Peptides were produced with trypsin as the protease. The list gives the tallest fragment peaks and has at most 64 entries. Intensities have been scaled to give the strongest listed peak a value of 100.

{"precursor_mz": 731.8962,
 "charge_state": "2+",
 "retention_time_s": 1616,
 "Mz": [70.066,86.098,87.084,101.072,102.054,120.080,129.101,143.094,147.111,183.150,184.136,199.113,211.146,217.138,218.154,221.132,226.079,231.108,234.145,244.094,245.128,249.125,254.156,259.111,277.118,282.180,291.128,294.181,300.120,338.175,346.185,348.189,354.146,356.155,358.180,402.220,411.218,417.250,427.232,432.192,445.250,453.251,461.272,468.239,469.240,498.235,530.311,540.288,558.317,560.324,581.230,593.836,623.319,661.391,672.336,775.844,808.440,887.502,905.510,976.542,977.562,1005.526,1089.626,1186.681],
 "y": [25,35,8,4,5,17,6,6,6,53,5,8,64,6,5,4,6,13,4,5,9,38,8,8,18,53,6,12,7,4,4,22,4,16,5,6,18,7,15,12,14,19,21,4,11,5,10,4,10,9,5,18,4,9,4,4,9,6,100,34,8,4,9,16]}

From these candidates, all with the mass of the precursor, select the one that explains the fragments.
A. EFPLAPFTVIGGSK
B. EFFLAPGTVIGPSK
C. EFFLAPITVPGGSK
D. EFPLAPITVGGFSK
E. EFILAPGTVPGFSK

Answer: A (EFPLAPFTVIGGSK).

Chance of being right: 99%
Explained peaks: 147.11 -> y1, 234.15 -> y2, 348.19 -> y4, 461.27 -> y5, 560.32 -> y6, 661.39 -> y7, 808.44 -> y8, 905.51 -> y9, 453.25 -> y9^2+, 976.54 -> y10, 1089.63 -> y11, 1186.68 -> y12, 593.84 -> y12^2+, 277.12 -> b2, 129.10 -> y1-H2O, 887.50 -> y9-H2O, 259.11 -> b2-H2O, 356.16 -> b3-H2O, 469.24 -> b4-H2O, 540.29 -> b5-H2O, 102.05 -> a1, 249.13 -> a2, 346.19 -> a3, 183.15 -> int PL-CO, 211.15 -> int PL, 245.13 -> int FP, 282.18 -> int PLA, 445.25 -> int PFTV, 70.07 -> imm(P), 86.10 -> imm(L/I), 120.08 -> imm(F)